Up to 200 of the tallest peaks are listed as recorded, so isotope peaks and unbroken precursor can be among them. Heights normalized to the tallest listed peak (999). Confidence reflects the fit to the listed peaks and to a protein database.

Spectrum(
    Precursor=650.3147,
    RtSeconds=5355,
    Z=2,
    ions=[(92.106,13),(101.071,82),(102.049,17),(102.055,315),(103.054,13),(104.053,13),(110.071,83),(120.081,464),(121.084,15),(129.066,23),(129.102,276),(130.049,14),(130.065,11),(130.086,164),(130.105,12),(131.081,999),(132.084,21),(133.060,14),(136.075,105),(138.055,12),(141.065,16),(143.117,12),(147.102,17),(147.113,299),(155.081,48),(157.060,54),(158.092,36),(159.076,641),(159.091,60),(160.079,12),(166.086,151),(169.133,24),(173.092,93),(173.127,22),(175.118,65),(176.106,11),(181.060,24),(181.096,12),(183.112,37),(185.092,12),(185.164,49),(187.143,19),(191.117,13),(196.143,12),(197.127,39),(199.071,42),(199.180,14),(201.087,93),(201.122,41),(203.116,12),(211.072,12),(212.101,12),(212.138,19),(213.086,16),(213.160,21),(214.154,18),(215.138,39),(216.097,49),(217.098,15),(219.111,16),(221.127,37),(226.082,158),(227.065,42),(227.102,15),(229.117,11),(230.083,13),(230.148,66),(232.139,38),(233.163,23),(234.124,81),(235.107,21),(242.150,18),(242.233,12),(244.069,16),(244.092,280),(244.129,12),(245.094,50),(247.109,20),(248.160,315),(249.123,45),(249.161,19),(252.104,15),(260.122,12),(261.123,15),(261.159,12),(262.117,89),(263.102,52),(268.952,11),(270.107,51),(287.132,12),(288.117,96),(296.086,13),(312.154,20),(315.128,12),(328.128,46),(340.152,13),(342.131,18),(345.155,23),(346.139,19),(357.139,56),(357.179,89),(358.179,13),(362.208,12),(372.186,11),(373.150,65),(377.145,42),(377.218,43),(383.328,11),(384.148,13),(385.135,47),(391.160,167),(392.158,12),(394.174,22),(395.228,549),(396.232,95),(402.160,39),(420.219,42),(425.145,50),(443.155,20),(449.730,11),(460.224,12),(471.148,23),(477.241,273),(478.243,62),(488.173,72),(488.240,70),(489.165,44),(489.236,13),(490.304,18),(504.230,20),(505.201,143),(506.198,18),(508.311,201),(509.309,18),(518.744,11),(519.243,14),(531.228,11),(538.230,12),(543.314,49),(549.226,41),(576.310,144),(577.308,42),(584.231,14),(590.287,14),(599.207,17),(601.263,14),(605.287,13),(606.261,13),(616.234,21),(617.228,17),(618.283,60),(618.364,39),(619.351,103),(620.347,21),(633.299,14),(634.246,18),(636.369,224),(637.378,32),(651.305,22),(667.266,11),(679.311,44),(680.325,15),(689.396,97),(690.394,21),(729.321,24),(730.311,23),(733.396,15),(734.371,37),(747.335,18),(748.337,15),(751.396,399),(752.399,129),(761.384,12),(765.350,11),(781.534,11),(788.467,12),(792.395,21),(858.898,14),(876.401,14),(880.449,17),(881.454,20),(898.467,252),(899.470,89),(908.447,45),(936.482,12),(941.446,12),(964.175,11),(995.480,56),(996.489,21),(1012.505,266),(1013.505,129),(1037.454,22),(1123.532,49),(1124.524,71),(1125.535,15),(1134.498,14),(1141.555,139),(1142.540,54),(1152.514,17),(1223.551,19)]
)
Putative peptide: SAENFDQIFTK (near certain)
Modified residues: none | Molecular formula: C58H86N14O20 | Precursor error: +0.4 ppm | Share of listed intensity explained: 68% | Bond coverage: 9 of 10 | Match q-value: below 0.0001 | From protein: protein kinase C (MEDL_52738, A0A8S3U3G8) | Taxon: Mytilus edulis | Order not shown by the fragments: S1-A2
Labelled peaks: 101.071 (imm Q), 102.055 (imm E), 120.081 (imm F), 121.084 (imm F isotope), 129.102 (y1-H2O), 130.086 (y1-NH3), 131.081 (a2), 132.084 (a2 isotope), 141.065 (b2-H2O), 147.113 (y1), 159.076 (b2), 160.079 (b2 isotope), 173.092 (int AE-CO), 201.087 (int AE), 214.154 (int QI-CO), 216.097 (int EN-CO), 217.098 (int EN-CO isotope), 221.127 (int FT-CO), 226.082 (int EN-H2O), 230.148 (y2-H2O), 233.163 (int IF-CO), 234.124 (int NF-CO), 235.107 (int FD-CO), 242.150 (int QI), 244.092 (int EN), 245.094 (int EN isotope), 248.160 (y2), 249.123 (int FT), 249.161 (y2 isotope), 260.122 (a3), 261.159 (int IF), 262.117 (int NF), 263.102 (int FD), 270.107 (b3-H2O), 288.117 (b3), 315.128 (int AEN), 362.208 (int IFT), 373.150 (int ENF-H2O), 377.145 (int NFD), 377.218 (y3-H2O), 384.148 (b4-H2O), 385.135 (b4-NH3), 391.160 (int ENF), 395.228 (y3), 396.232 (y3 isotope), 402.160 (b4), 490.304 (y4-H2O), 505.201 (int NFDQ), 508.311 (y4), 549.226 (b5), 618.364 (y5-H2O), 636.369 (y5), 637.378 (y5 isotope), 734.371 (y6-NH3), 751.396 (y6), 752.399 (y6 isotope), 880.449 (y7-H2O), 898.467 (y7), 899.470 (y7 isotope), 995.480 (y8-NH3), 996.489 (y8-NH3 isotope), 1012.505 (y8), 1013.505 (y8 isotope), 1123.532 (y9-H2O), 1124.524 (y9-NH3), 1125.535 (y9-NH3 isotope), 1141.555 (y9)

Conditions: Sample: Mytilus edulis. The sample: material: digestive gland mitochondria; extract: phosphoprotein enrichment; treatment: hypoxia-reoxygenation (10 min anoxia, 15 min reoxygenation). Proteins were subjected to digestion with trypsin. MS used: Q Exactive.